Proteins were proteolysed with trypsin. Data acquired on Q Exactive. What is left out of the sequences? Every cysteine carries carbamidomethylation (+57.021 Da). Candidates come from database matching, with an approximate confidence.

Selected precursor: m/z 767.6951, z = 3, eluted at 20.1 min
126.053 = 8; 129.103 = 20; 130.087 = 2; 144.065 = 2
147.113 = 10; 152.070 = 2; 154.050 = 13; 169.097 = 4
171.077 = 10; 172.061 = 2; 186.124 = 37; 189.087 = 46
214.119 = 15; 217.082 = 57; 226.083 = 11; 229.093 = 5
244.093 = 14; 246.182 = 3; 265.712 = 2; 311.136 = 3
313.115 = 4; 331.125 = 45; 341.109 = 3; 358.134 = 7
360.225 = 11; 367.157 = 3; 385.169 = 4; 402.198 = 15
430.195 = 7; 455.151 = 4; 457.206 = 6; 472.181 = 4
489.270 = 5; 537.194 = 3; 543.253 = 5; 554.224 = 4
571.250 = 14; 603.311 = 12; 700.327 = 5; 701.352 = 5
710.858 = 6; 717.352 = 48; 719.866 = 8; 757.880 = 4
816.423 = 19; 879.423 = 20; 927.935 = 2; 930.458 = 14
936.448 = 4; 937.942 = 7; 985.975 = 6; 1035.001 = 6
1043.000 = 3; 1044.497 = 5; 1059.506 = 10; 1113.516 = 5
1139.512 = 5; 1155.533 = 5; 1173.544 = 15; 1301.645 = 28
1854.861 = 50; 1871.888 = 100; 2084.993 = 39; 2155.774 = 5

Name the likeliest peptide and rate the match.
SENVNNENVKNENVNNENVK [0.99]

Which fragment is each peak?
y1 = 147.113; y2 = 246.182; y3 = 360.225; y4 = 489.270; y5 = 603.311; y6 = 717.352; y7 = 816.423; y8 = 930.458; y9 = 1059.506; y10 = 1173.544; y11 = 1301.645; y13++ = 757.880; y15++ = 879.423; y16 = 1871.888; y16++ = 936.448; y17++ = 985.975; y18 = 2084.993; y18++ = 1043.000; b2 = 217.082; b3 = 331.125; b4 = 430.195; y1-H2O = 129.103; y1-NH3 = 130.087; y6-NH3 = 700.327; y10-H2O = 1155.533; y16-NH3 = 1854.861; y16-NH3++ = 927.935; b3-H2O = 313.115; a2 = 189.087; a4 = 402.198; internal NV-CO = 186.124; internal NV = 214.119; internal EN-H2O = 226.083; internal NN = 229.093; internal EN = 244.093; internal NNE = 358.134; internal ENVN = 457.206; internal NNEN = 472.181

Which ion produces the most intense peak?
m/z 1871.888 = y16; the last 16 residues (NNENVKNENVNNENVK), charge 1+.

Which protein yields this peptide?
Ubiquitin-like domain-containing protein (PF3D7_0819600, Q8IB31), residues 228 to 247.

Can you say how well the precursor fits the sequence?
m/z (calc) = 767.6949; error = +0.3 ppm.